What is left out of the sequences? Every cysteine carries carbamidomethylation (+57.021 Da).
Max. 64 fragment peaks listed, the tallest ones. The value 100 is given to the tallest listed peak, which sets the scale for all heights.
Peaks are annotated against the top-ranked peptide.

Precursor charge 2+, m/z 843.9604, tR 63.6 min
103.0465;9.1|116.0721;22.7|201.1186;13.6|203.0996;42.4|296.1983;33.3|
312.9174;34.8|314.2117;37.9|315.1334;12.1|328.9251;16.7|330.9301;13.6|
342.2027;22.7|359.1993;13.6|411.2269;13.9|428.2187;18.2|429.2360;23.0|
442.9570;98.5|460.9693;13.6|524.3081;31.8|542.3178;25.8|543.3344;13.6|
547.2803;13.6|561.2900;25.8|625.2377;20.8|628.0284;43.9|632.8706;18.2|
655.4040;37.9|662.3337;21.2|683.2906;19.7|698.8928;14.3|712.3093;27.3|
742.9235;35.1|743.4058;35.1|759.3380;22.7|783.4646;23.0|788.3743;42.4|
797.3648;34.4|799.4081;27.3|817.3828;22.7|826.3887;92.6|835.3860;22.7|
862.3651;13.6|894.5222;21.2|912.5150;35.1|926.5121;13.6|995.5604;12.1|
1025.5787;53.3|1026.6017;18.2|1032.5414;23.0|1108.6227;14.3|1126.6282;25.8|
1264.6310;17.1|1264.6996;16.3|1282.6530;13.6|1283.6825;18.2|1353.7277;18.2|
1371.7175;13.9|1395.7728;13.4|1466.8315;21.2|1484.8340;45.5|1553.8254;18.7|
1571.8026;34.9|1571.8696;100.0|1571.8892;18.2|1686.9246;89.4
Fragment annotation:
116.0721 y1 +P
203.0996 y2 +S
561.2900 y6
662.3337 y7 +T
1032.5414 y10 +QEL
314.2117 b3 +ISL
542.3178 b5 +LD
655.4040 b6 +I
783.4646 b7 +Q
912.5150 b8 +E
1025.5787 b9 +L
1126.6282 b10 +T
1484.8340 b14
1571.8696 b15 +S
296.1983 b3-H2O
524.3081 b5-H2O
1108.6227 b10-H2O
1283.6825 b12-NH3
1395.7728 b13-H2O
1466.8315 b14-H2O
1553.8254 b15-H2O
1686.9246 parent
342.2027 internal LLD
429.2360 internal SLLD
Sequences that fit:
1) ISLLDIQELTSSLASP [very strong]
Monoisotopic mass: 1685.9087 Da; Error: -1.5 ppm; Bond coverage: 9 of 15; Residues whose order the peaks leave open: I1-L3, L4-D5, S11-A14

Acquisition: The study looks for phosphoproteins that act downstream of SnRK2 protein kinases in abscisic acid (ABA) signalling in the moss Physcomitrella patens. Phosphoproteomes of a SnRK2 quadruple knockout mutant were measured by label-free LC-MS/MS, presumably alongside wild type. Recorded for this sample: organism: Physcomitrella patens. Protease: trypsin. MS/MS acquired on TripleTOF 5600.